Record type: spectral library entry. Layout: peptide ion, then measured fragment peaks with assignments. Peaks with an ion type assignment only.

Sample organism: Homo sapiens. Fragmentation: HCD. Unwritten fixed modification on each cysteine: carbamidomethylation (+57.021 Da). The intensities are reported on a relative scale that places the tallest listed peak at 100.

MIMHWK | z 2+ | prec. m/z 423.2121
<pre>
714.375 38 (y5)
601.291 69 (y4)
583.280 2 (y4-H2O)
568.269 6 (internal-IMHW)
513.231 3 (b4)
485.237 3 (a4)
470.251 26 (y3)
455.186 25 (internal-MHW)
452.240 2 (y3-H2O)
414.698 1 (p-NH3++)
382.190 19 (internal-IMH)
357.691 5 (y5++)
333.192 47 (y2)
324.145 13 (internal-HW)
316.164 6 (y2-NH3)
315.181 4 (y2-H2O)
301.149 3 (y4++)
296.150 5 (internal-HW-CO)
269.107 29 (internal-MH)
245.132 13 (b2)
241.112 4 (internal-MH-CO)
217.137 100 (a2)
159.092 4 (immonium W)
147.113 5 (y1)
130.086 3 (y1-NH3)
129.102 4 (y1-H2O)
110.072 9 (immonium H)
</pre>
P(correct): 0.99